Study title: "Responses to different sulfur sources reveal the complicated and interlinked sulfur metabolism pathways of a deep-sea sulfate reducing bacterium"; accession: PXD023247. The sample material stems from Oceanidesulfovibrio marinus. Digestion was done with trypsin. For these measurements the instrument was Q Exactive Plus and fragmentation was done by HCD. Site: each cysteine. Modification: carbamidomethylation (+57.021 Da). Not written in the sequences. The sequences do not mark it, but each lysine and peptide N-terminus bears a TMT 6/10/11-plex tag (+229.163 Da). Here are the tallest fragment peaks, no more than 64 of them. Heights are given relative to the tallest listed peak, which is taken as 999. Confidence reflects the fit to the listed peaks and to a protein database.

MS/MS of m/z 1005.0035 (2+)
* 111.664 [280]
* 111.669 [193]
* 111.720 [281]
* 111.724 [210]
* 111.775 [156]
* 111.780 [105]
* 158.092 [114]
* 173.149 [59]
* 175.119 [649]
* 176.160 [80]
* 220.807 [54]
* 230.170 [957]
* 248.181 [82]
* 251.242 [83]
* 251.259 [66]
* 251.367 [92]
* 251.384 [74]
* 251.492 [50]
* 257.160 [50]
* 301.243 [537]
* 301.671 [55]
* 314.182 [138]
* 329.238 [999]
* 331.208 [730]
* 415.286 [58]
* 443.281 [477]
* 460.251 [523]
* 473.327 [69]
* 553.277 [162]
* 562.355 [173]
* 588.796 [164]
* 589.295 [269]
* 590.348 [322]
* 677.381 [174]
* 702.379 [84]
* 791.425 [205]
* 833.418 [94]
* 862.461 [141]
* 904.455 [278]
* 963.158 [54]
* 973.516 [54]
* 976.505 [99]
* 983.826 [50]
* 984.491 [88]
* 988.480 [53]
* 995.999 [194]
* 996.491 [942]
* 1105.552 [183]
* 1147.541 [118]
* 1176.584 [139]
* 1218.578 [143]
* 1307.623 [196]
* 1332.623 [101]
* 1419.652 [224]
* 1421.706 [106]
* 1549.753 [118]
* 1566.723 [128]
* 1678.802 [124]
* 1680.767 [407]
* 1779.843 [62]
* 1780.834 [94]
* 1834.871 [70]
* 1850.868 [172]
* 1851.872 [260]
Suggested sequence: VNFSNANEAMIEEGVR
Match confidence: high, 99%
Mods: only the fixed ones
Calculated monoisotopic mass: 2007.9887 Da
Bonds covered: 14 of 15
Measured neutral mass: 2007.992 Da
Peaks accounted for:
* 111.664 [280] unassigned
* 111.669 [193] unassigned
* 111.720 [281] unassigned
* 111.724 [210] unassigned
* 111.775 [156] unassigned
* 111.780 [105] unassigned
* 158.092 [114] y1-NH3
* 173.149 [59] unassigned
* 175.119 [649] y1
* 176.160 [80] unassigned
* 220.807 [54] unassigned
* 230.170 [957] whole tag
* 248.181 [82] unassigned
* 251.242 [83] unassigned
* 251.259 [66] unassigned
* 251.367 [92] unassigned
* 251.384 [74] unassigned
* 251.492 [50] unassigned
* 257.160 [50] y2-NH3
* 301.243 [537] a1
* 301.671 [55] unassigned
* 314.182 [138] y3-NH3
* 329.238 [999] b1
* 331.208 [730] y3
* 415.286 [58] a2
* 443.281 [477] b2
* 460.251 [523] y4
* 473.327 [69] unassigned
* 553.277 [162] unassigned
* 562.355 [173] a3
* 588.796 [164] unassigned
* 589.295 [269] y5
* 590.348 [322] b3
* 677.381 [174] b4
* 702.379 [84] y6
* 791.425 [205] b5
* 833.418 [94] y7
* 862.461 [141] b6
* 904.455 [278] y8
* 963.158 [54] unassigned
* 973.516 [54] unassigned
* 976.505 [99] b7
* 983.826 [50] unassigned
* 984.491 [88] unassigned
* 988.480 [53] unassigned
* 995.999 [194] precursor-H2O^2+
* 996.491 [942] precursor-NH3^2+
* 1105.552 [183] b8
* 1147.541 [118] y10
* 1176.584 [139] b9
* 1218.578 [143] y11
* 1307.623 [196] b10
* 1332.623 [101] y12
* 1419.652 [224] y13
* 1421.706 [106] unassigned
* 1549.753 [118] b12
* 1566.723 [128] y14
* 1678.802 [124] b13
* 1680.767 [407] y15
* 1779.843 [62] unassigned
* 1780.834 [94] unassigned
* 1834.871 [70] b15
* 1850.868 [172] unassigned
* 1851.872 [260] unassigned